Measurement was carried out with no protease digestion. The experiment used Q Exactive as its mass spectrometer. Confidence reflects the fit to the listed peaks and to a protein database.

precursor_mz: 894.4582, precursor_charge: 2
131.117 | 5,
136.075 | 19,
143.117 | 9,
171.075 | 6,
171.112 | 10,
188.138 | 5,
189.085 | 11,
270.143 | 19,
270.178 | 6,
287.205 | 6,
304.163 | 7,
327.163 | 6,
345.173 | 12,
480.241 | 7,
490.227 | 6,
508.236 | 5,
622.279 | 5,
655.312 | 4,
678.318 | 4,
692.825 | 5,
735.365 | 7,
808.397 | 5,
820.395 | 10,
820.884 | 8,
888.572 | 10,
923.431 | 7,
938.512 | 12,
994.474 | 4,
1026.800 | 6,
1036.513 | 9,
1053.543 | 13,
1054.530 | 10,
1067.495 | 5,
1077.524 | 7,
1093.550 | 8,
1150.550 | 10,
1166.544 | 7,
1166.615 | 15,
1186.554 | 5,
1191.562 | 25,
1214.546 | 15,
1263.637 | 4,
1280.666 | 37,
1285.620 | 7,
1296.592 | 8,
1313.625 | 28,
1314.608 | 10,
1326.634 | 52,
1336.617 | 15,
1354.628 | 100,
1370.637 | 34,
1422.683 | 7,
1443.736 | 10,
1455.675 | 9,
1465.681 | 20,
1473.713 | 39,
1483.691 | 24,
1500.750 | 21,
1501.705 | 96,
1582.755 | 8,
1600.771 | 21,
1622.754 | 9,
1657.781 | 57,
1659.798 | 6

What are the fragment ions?
y1 (131.117), Y immonium (136.075), b2-H2O (171.075), y2 (188.138), b2 (189.085), b3-H2O (270.143), y3 (287.205), int. FVG (304.163), b4-H2O (327.163), b4 (345.173), a5 (480.241), b5-H2O (490.227), b5 (508.236), b6 (622.279), b7 (735.365), b15-H2O++ (820.395), b15-NH3++ (820.884), y8 (938.512), y9-NH3 (1036.513), y9 (1053.543), b10 (1077.524), y10 (1166.615), b11 (1191.562), y11-NH3 (1263.637), y11 (1280.666), a12 (1326.634), b12-H2O (1336.617), b12 (1354.628), y12 (1443.736), b13-H2O (1483.691), y13 (1500.750), b13 (1501.705), b14-H2O (1582.755), b14 (1600.771), b15 (1657.781)

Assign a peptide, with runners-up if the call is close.
STVGYNLDARNYFVGL-(-0.98)
Probability correct: 0.99

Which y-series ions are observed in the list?
y1, y2, y3, y8, y9, y10, y11, y12 and y13.